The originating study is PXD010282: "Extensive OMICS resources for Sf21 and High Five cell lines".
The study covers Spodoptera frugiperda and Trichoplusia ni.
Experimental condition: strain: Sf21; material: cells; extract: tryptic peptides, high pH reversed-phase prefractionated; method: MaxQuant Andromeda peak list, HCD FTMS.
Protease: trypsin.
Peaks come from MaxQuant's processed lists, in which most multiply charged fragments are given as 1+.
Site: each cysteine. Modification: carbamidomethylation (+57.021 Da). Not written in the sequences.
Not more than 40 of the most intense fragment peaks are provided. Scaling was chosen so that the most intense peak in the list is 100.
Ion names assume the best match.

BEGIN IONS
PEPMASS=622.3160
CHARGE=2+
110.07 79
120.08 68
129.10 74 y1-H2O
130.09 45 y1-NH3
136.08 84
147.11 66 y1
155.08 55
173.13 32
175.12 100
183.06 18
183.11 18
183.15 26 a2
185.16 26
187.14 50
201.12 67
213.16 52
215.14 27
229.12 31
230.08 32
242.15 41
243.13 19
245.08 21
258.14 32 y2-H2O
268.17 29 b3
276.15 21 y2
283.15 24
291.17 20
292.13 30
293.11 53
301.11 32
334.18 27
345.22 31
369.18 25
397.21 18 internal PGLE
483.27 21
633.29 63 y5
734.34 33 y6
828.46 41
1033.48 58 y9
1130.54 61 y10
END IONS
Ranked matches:
- IPGLETPMEEK - very high
Mods: none | Elemental formula: C54H90N12O19S | Theoretical neutral mass: 1242.6166 Da | Error: +0.7 ppm | Explained intensity: 32% | Cleavages seen: 7 of 10 | Order not shown by the fragments: L4-E5, P7-E9